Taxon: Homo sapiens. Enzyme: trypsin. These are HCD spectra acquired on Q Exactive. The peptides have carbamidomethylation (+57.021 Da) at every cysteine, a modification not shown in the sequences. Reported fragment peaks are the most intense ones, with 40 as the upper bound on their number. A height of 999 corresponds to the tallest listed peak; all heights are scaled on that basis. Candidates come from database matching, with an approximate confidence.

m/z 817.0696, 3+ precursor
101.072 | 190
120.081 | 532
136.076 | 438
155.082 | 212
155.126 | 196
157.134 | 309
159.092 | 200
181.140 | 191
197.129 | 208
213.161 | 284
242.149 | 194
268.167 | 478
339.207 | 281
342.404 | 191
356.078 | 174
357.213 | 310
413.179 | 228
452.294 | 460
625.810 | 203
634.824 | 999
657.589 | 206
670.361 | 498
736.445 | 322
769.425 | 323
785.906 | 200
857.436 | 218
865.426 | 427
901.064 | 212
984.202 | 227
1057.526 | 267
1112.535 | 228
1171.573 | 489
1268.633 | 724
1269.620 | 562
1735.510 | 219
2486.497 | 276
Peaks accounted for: 120.081 immonium F | 155.082 b2-H2O | 181.140 y1 | 213.161 internal LV | 268.167 y2 | 339.207 y3 | 413.179 internal PGGGGS | 452.294 y4 | 625.810 y14-H2O++ | 634.824 y14++ | 670.361 y6 | 769.425 y7 | 1057.526 y11 | 1171.573 y13 | 1268.633 y14
Candidate: ATLVESSTSGFTPGGGGSSVSMIASR[Label:13C(6)] (probable, 90%)
Monoisotopic mass: 2448.1898 Da | Explained intensity: 53% | Backbone bonds with an ion: 9 of 25 | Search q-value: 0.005 | Protein: Nuclear autoantigenic sperm protein (NASP, P49321) | Position in protein: 672-697 | Protein's organism: Homo sapiens | Observed mass: 2448.187 Da